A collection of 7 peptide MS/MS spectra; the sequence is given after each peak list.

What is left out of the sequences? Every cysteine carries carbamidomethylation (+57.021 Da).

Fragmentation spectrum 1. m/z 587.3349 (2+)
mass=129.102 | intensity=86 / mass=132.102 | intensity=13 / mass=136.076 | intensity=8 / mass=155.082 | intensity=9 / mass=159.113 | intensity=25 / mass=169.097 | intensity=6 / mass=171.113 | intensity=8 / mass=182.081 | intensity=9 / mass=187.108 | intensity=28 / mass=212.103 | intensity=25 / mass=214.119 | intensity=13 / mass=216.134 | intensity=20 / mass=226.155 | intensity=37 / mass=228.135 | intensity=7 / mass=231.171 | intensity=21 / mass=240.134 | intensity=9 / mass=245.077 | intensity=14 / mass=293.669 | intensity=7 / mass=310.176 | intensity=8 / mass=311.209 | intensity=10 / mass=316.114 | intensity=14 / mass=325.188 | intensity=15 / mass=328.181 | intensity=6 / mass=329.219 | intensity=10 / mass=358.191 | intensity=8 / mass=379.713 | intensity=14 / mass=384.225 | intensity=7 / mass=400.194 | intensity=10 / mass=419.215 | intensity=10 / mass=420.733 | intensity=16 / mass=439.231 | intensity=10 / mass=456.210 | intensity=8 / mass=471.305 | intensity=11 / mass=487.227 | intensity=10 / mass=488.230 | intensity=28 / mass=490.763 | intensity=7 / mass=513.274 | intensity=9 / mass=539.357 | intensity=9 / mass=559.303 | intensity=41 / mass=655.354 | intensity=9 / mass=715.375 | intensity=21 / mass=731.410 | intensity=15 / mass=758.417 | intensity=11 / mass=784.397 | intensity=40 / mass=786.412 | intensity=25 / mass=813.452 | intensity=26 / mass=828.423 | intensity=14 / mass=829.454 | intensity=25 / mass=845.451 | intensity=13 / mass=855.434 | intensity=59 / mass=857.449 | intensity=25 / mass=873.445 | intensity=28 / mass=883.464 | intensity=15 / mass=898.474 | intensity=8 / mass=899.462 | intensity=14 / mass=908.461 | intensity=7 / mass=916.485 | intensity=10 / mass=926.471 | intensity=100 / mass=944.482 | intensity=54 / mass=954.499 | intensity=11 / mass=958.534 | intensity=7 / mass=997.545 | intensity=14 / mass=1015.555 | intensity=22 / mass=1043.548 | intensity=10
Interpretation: SKINPNLPKY - probable, 90%
PTMs: none; Elemental formula: C54H88N14O15; Precursor error: -0.1 ppm; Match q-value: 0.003; Residues whose order the peaks leave open: S1-K2, P5-L7
Fragment assignments: 136.076: Y immonium, 182.081: y1, 216.134: b2, 310.176: y2, 311.209: b3-H2O, 329.219: b3, 384.225: b7^2, 731.410: y6, 828.423: y7-NH3, 845.451: y7, 958.534: y8

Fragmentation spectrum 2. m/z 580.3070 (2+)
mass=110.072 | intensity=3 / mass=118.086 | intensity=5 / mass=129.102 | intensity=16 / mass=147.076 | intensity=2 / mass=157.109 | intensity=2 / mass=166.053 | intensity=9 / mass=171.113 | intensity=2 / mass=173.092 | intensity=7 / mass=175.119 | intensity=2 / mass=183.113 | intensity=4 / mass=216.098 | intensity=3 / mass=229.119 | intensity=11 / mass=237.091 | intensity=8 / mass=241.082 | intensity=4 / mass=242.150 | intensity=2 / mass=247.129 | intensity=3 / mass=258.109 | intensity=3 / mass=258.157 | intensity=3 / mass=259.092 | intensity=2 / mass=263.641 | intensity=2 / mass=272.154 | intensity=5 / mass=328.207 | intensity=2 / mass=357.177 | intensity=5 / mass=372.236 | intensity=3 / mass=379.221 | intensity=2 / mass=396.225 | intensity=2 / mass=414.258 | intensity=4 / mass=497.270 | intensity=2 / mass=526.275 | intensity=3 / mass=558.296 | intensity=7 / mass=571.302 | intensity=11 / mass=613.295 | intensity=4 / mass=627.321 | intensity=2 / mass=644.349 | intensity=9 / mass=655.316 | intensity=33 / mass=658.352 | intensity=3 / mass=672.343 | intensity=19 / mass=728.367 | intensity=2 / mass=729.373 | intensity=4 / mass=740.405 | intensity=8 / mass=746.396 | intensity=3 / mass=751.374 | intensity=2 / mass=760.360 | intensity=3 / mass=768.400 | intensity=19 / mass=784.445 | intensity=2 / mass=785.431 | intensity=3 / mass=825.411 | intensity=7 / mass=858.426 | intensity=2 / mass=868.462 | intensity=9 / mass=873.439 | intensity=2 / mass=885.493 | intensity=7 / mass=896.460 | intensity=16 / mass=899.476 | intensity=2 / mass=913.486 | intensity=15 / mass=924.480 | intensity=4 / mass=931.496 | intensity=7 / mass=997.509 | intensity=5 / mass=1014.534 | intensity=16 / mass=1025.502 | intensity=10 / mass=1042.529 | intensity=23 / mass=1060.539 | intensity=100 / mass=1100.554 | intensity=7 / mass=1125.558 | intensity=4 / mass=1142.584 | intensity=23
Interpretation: RTREEIQEV - confident, 99%
PTMs: none; Elemental formula: C47H82N16O18; Precursor error: +0.1 ppm; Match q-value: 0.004; Residues whose order the peaks leave open: R1-T2
Fragment assignments: 118.086: y1, 229.119: y2-H2O, 247.129: y2, 258.157: b2, 263.641: b4-NH3^2, 272.154: b4^2, 357.177: y3-H2O, 414.258: b3, 526.275: b4-NH3, 571.302: prec-H2O^2, 644.349: a5, 655.316: b5-NH3, 672.343: b5, 768.400: b6-NH3, 785.431: b6, 885.493: a7, 896.460: b7-NH3, 913.486: b7, 1014.534: a8, 1025.502: b8-NH3, 1042.529: b8

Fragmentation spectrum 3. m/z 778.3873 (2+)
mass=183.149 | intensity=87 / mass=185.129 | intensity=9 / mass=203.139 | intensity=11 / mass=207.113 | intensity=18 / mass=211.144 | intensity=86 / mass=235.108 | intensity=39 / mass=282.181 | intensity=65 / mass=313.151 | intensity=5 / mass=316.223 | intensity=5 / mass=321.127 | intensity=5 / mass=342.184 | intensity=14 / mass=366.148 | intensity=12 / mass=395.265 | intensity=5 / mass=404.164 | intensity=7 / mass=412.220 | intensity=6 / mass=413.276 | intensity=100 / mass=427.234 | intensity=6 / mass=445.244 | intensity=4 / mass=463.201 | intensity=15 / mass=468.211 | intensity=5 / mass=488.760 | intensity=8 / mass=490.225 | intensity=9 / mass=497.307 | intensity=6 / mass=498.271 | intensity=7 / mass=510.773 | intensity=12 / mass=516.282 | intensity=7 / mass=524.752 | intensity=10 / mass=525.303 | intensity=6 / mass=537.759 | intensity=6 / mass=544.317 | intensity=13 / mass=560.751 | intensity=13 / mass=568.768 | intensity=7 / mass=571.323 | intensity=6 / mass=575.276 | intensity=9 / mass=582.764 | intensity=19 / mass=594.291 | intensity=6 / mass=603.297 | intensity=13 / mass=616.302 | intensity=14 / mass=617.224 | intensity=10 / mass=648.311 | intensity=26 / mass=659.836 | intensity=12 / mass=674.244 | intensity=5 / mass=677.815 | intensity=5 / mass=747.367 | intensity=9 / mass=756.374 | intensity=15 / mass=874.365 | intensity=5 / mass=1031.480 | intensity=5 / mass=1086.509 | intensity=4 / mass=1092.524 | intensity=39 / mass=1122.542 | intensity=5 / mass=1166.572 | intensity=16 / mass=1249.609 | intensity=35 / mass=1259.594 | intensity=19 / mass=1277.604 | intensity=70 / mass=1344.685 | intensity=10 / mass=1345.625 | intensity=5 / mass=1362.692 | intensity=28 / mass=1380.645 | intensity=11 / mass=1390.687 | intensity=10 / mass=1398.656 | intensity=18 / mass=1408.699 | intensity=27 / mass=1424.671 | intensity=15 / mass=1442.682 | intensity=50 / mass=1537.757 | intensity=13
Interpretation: IPTNVISITDGQIF, carrying a calcium ion in place of two protons (+37.947 Da) at an undetermined site - probable, 90%
Fragment assignments: 183.149: a2, 211.144: b2, 313.151: int(PTN), 412.220: int(PTNV), 413.276: int(VISI), 497.307: a5, 525.303: b5, 617.224: y5, 1031.480: y9, 1092.524: b10, 1249.609: a12, 1259.594: b12-H2O, 1277.604: b12, 1345.625: y12, 1362.692: a13, 1390.687: b13, 1424.671: y13-H2O, 1442.682: y13

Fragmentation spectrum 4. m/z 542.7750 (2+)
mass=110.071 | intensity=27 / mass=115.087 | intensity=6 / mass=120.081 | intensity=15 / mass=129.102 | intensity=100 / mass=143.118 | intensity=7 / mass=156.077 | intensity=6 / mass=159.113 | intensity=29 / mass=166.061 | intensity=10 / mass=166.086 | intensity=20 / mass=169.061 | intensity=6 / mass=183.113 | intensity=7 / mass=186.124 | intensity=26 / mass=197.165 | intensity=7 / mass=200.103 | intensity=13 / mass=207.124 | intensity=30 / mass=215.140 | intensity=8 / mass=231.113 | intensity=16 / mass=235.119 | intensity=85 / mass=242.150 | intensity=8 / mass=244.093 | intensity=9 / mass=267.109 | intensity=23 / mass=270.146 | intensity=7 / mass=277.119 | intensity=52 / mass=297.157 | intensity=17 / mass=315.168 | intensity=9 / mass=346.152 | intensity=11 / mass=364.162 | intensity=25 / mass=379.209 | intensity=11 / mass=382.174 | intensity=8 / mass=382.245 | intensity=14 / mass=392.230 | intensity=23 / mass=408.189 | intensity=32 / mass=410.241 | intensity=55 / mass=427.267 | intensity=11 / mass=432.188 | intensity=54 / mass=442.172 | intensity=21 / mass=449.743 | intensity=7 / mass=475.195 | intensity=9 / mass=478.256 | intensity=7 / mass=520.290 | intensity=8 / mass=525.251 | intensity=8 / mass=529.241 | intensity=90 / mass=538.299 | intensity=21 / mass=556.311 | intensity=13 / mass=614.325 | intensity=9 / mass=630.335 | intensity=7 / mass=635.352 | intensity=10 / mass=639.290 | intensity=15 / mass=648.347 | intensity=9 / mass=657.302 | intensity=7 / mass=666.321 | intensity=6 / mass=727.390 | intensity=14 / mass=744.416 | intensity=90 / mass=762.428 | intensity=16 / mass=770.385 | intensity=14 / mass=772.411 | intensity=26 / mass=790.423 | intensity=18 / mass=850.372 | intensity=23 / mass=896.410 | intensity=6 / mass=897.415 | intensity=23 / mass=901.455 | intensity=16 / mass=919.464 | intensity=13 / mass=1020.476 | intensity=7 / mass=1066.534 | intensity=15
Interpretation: EGKLQPHEF - confident, 99%
PTMs: none; Elemental formula: C49H73N13O15; Precursor error: +0.5 ppm; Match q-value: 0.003; Residues whose order the peaks leave open: none
Fragment assignments: 110.071: H immonium, 120.081: F immonium, 166.086: y1, 169.061: b2-H2O, 270.146: b5-NH3^2, 277.119: y2-H2O, 297.157: b3-H2O, 315.168: b3, 346.152: int(PHE-H2O), 364.162: int(PHE), 410.241: b4-H2O, 427.267: int(GKLQ), 432.188: y3, 449.743: y7^2, 478.256: y8^2, 529.241: y4, 538.299: b5-H2O, 556.311: b5, 635.352: b6-H2O, 639.290: y5-H2O, 657.302: y5, 762.428: a7, 770.385: y6, 772.411: b7-H2O, 790.423: b7, 901.455: b8-H2O, 919.464: b8

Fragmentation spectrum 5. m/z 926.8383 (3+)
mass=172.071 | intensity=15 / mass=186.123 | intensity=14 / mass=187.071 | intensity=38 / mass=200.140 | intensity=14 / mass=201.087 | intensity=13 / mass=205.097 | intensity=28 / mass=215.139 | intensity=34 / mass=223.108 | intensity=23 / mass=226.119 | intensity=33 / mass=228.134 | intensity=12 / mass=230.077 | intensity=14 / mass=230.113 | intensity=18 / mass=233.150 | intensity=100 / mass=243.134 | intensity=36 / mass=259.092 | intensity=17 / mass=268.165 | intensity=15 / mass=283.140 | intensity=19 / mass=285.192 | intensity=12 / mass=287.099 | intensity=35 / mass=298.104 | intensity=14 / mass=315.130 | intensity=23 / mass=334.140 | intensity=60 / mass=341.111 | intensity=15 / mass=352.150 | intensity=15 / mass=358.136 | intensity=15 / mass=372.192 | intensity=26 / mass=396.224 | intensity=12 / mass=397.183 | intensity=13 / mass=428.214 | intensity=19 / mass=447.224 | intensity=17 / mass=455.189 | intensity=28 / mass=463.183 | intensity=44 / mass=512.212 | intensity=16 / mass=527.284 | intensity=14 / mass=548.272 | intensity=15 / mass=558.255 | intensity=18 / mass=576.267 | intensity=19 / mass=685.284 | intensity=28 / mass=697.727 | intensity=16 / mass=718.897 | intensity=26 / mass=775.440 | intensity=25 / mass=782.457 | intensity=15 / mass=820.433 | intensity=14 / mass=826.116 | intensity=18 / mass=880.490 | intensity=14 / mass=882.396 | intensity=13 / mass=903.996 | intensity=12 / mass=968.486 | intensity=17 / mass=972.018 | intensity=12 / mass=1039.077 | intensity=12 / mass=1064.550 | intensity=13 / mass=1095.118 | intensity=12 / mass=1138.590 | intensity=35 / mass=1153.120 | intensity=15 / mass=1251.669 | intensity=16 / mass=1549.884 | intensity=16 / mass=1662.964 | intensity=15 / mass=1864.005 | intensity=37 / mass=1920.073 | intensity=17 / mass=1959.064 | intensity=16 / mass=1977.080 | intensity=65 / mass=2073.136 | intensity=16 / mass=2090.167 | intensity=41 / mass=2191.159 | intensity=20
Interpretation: IGPQNDQEKKIGKIIAENLVDNGATL - probable, 90%
PTMs: none; Elemental formula: C120H204N34O41; Precursor error: +0.3 ppm; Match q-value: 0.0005; Residues whose order the peaks leave open: I1-P3, N5-E8, G12-K13, A16-N18, D21-A24, T25-L26
Fragment assignments: 215.139: y2-H2O, 230.113: int(GAT), 233.150: y2, 268.165: b3, 283.140: int(GPQ), 287.099: int(DNG), 315.130: int(AEN), 358.136: int(QND), 396.224: b4, 397.183: int(GPQN), 428.214: int(IAEN), 455.189: int(PQND), 718.897: b13^2, 775.440: b14^2, 882.396: b8, 1095.118: b20^2, 1138.590: b10, 1251.669: b11, 1549.884: b14, 1662.964: b15, 1959.064: b18-H2O, 1977.080: b18, 2073.136: b19-NH3, 2090.167: b19

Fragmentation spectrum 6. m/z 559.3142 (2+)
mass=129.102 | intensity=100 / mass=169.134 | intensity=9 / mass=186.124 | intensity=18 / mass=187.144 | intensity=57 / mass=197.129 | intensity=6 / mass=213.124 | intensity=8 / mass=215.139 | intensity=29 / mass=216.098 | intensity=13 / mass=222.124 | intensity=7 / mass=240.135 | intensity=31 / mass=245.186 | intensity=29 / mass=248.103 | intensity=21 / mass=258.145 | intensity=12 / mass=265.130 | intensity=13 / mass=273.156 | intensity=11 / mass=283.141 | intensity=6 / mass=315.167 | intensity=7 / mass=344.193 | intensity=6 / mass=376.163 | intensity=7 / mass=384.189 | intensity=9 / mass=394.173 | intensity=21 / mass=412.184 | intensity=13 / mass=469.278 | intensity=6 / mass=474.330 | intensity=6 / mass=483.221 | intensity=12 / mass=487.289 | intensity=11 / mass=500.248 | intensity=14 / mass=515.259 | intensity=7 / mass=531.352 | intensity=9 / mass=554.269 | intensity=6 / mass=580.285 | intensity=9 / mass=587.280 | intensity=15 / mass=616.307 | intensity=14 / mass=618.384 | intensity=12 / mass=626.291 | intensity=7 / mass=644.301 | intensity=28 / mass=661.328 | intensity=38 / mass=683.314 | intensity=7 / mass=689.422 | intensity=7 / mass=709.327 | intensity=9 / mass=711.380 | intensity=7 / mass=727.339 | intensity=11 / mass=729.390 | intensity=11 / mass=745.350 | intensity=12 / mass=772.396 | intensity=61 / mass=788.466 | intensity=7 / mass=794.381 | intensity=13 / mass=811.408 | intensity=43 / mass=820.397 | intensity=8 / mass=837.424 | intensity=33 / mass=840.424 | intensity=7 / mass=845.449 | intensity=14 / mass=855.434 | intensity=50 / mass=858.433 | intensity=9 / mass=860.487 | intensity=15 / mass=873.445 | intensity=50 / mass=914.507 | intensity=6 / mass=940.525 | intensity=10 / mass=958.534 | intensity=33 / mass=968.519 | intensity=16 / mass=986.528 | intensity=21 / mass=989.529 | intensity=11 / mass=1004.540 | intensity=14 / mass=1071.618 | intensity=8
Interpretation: KEGNASGKTLL - confident, 99%
PTMs: none; Elemental formula: C47H84N14O17; Precursor error: -0.0 ppm; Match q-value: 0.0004; Residues whose order the peaks leave open: none
Fragment assignments: 216.098: int(ASG), 240.135: b2-H2O, 245.186: y2, 258.145: b2, 273.156: int(SGK), 315.167: b3, 344.193: int(ASGK), 412.184: b4-NH3, 474.330: y4, 483.221: b5-NH3, 500.248: b5, 531.352: y5, 587.280: b6, 616.307: a7, 618.384: y6, 626.291: b7-H2O, 644.301: b7, 689.422: y7, 772.396: b8, 845.449: a9, 855.434: b9-H2O, 860.487: y9, 873.445: b9, 958.534: a10, 968.519: b10-H2O, 986.528: b10, 989.529: y10

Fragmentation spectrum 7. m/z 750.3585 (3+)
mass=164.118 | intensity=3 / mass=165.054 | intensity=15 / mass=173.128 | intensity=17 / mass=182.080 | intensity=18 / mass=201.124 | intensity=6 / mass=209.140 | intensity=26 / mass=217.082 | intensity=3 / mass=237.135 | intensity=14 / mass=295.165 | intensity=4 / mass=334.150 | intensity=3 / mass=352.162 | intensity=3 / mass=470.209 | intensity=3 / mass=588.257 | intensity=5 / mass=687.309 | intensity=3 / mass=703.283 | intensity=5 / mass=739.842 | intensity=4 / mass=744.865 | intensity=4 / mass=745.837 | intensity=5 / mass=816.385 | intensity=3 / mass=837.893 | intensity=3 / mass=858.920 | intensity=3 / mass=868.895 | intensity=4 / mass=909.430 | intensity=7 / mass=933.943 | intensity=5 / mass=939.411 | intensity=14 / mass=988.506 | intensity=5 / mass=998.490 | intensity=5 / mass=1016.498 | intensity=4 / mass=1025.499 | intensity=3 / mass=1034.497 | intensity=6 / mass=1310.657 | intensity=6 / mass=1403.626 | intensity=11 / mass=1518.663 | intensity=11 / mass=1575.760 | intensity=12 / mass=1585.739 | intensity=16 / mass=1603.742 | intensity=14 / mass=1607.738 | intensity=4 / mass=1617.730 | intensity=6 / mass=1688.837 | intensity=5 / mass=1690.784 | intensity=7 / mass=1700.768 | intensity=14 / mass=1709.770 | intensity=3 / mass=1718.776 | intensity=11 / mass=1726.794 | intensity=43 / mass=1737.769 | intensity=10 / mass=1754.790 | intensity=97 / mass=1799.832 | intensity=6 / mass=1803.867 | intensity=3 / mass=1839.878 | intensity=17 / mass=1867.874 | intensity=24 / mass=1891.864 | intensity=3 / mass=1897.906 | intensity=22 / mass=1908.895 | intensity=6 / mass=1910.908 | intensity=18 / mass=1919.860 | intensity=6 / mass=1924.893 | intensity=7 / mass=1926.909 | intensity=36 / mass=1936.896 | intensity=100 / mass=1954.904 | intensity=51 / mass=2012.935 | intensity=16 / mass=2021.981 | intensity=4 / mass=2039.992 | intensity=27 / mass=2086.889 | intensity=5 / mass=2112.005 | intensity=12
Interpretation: HVDGVRCDSGIREGSEISIY - probable, 90%
PTMs: only the fixed ones; Elemental formula: C93H149N29O34S; Precursor error: -0.3 ppm; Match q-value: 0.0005; Residues whose order the peaks leave open: G4-D8, S9-E16
Fragment assignments: 173.128: int(IS-CO), 182.080: y1, 201.124: int(IS), 209.140: a2, 217.082: int(SE), 237.135: b2, 295.165: y2, 334.150: b3-H2O, 352.162: b3, 470.209: b8^2, 868.895: b16-H2O^2, 939.411: b8, 1025.499: b19-H2O^2, 1034.497: b19^2, 1310.657: y12, 1607.738: b15-H2O, 1726.794: a16, 1737.769: b16-NH3, 1754.790: b16, 1839.878: a17, 1867.874: b17, 1897.906: y17, 1926.909: a18, 1936.896: b18-H2O, 1954.904: b18, 2012.935: y18, 2112.005: y19

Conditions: Sample species: Caenorhabditis elegans. Digestion: chymotrypsin.